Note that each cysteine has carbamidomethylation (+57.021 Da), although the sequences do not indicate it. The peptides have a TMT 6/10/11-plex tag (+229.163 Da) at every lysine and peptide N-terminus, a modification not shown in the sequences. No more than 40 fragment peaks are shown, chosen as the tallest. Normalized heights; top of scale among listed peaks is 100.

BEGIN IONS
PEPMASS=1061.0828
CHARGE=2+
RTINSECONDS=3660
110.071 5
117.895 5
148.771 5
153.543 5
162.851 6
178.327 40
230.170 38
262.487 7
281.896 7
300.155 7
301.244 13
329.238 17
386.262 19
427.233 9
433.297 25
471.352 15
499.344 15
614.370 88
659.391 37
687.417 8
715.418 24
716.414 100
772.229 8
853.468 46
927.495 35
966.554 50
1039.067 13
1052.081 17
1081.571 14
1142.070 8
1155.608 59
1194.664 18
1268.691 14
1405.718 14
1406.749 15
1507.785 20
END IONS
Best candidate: VGIDTPDIDIHGPEGK
Estimated confidence: near certain
Modified residues: only the fixed ones | Chemical formula: C88[13C]8H155N21[15N]2O30 | Precursor mass error: -0.4 ppm | Cleavages seen: 11 of 15 | Species: Homo sapiens | Precursor neutral mass: 2120.151 Da | Order taken from the database: P6-D7, I8-D9, P13-E14, G15-K16
Annotation: 433.297 y2; 659.391 y4; 716.414 y5; 853.468 y6; 966.554 y7; 1194.664 y9; 1406.749 y11; 1507.785 y12; 329.238 b1; 386.262 b2; 499.344 b3; 614.370 b4; 715.418 b5; 927.495 b7; 1155.608 b9; 1268.691 b10; 301.244 a1; 471.352 a3; 1052.081 parent-H2O++; 110.071 immonium H; 230.170 whole tag

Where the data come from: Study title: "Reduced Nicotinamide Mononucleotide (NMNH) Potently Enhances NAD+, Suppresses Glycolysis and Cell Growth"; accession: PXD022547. Derived from Homo sapiens. The sample: material: cultured cells. The peptides result from digestion with trypsin. These are HCD spectra acquired on Orbitrap Fusion Lumos.